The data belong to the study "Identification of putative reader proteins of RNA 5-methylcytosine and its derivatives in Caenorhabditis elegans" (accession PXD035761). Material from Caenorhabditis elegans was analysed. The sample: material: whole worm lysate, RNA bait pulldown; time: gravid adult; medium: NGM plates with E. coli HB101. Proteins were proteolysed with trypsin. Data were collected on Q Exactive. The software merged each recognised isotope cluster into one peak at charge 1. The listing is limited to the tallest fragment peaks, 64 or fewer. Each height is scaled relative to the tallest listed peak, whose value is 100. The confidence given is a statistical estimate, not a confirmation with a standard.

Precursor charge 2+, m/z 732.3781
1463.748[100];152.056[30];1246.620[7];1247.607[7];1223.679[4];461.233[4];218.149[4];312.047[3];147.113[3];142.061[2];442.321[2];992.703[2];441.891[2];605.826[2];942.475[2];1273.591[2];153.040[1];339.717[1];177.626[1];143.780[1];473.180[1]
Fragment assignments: 147.113 y1 +K | 218.149 y2 +A | 461.233 y4 +NE | 1223.679 y11 | 1246.620 b11 | 1463.748 p
Plausible peptides:
1. [Gln->pyro-Glu]-QEAPILRPDNEAK: 90%
PTMs: cyclisation to pyroglutamate on the N-terminus | Monoisotopic mass: 1462.7416 Da | Share of listed intensity explained: 67% | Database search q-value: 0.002 | Protein match: PIPK domain-containing protein (ppk-1, O01759) | Protein positions: 33-45 | Taxon: Caenorhabditis elegans | Measured neutral mass: 1462.742 Da | Residues the ladder does not order: Q1-E2, A3-D9, N10-E11